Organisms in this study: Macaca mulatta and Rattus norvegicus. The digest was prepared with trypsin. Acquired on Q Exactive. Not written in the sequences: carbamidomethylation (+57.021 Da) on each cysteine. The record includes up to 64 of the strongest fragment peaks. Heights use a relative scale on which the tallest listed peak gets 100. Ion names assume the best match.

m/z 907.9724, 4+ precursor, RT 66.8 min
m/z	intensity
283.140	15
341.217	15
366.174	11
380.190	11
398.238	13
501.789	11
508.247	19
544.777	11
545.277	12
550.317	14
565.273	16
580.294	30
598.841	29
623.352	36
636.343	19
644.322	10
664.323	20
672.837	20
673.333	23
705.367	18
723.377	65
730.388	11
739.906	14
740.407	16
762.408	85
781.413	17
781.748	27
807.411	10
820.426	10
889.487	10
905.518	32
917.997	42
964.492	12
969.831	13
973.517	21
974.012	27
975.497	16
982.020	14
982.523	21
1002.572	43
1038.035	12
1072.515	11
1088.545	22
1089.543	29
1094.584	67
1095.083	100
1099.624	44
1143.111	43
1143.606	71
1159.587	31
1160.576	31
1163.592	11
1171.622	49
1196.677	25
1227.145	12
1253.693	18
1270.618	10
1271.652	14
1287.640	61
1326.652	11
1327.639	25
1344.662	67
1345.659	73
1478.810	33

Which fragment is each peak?
283.140 is internal PQG, 341.217 is y3, 366.174 is internal PPGN, 380.190 is internal PQGP, 398.238 is y4, 501.789 is y10^2, 508.247 is internal PQGPQ, 544.777 is b11^2, 545.277 is b11^2 13C, 550.317 is y11^2, 565.273 is internal PPGNAQ, 580.294 is b12^2, 598.841 is y12^2, 623.352 is y6, 636.343 is b6, 644.322 is b13^2, 664.323 is b14-NH3^2, 672.837 is b14^2, 673.333 is b14^2 13C, 705.367 is b7-H2O, 723.377 is b7, 739.906 is y15^2, 740.407 is y15^2 13C, 762.408 is y23^3, 781.413 is y24^3, 781.748 is y24^3 13C, 820.426 is b8, 889.487 is y18^2, 905.518 is y9, 917.997 is y19^2, 973.517 is y20-NH3^2, 974.012 is y20-NH3^2 13C, 982.020 is y20^2, 982.523 is y20^2 13C, 1002.572 is y10, 1088.545 is b11, 1089.543 is b11 13C, 1094.584 is y22^2, 1095.083 is y22^2 13C, 1099.624 is y11, 1143.111 is y23^2, 1143.606 is y23^2 13C, 1159.587 is b12, 1171.622 is y24^2, 1196.677 is y12, 1227.145 is y25-NH3^2, 1253.693 is y13, 1270.618 is b13-NH3, 1287.640 is b13, 1326.652 is b14-H2O, 1327.639 is b14-NH3, 1344.662 is b14, 1345.659 is b14 13C, 1478.810 is y15

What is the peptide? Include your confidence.
KPQGPQSPPGNAQGPPQQGGNKPQGPPPPGKPQGPPK (99%)